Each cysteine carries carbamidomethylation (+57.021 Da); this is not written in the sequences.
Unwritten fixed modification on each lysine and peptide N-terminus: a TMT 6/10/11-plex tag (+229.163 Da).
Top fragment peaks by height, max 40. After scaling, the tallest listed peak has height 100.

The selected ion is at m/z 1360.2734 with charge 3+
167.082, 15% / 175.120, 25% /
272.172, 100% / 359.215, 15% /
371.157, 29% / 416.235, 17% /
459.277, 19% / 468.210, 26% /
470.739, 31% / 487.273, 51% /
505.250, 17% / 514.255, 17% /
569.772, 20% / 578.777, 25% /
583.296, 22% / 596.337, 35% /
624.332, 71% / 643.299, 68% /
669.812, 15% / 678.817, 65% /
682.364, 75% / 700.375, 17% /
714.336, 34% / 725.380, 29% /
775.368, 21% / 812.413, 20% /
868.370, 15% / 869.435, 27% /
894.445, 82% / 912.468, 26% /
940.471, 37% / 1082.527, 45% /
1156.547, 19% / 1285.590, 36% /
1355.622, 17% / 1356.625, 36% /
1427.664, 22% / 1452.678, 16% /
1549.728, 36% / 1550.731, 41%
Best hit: EGAHTSGASEEAAAGSSESGSTLQPPSADSTPDVNQS[Phospho]PR [99%]
Elemental formula: C158[13C]4H258N48[15N]O72P
Error: +2.7 ppm
Matched intensity: 97%
Precursor neutral mass: 4077.798 Da
Stretches of unproven order: A14-S37
Interpreted peaks:
167.082, 15% [?] / 175.120, 25% [y1] /
272.172, 100% [y2] / 359.215, 15% [b1] /
371.157, 29% [int(PSAD)] / 416.235, 17% [b2] /
459.277, 19% [a3] / 468.210, 26% [int(PPSAD)] /
470.739, 31% [b8^2] / 487.273, 51% [b3] /
505.250, 17% [b9-H2O^2] / 514.255, 17% [b9^2] /
569.772, 20% [b10-H2O^2] / 578.777, 25% [b10^2] /
583.296, 22% [y5-H3PO4] / 596.337, 35% [a4] /
624.332, 71% [b4] / 643.299, 68% [b11^2] /
669.812, 15% [b12-H2O^2] / 678.817, 65% [b12^2] /
682.364, 75% [y6-H3PO4] / 700.375, 17% [?] /
714.336, 34% [b13^2] / 725.380, 29% [b5] /
775.368, 21% [y15-H3PO4^2] / 812.413, 20% [b6] /
868.370, 15% [?] / 869.435, 27% [b7] /
894.445, 82% [y8-H3PO4] / 912.468, 26% [a8] /
940.471, 37% [b8] / 1082.527, 45% [y10-H3PO4] /
1156.547, 19% [b10] / 1285.590, 36% [b11] /
1355.622, 17% [y13-H3PO4] / 1356.625, 36% [b12] /
1427.664, 22% [b13] / 1452.678, 16% [y14-H3PO4] /
1549.728, 36% [y15-H3PO4] / 1550.731, 41% [y15-H3PO4+i]

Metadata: Sample: Mus musculus. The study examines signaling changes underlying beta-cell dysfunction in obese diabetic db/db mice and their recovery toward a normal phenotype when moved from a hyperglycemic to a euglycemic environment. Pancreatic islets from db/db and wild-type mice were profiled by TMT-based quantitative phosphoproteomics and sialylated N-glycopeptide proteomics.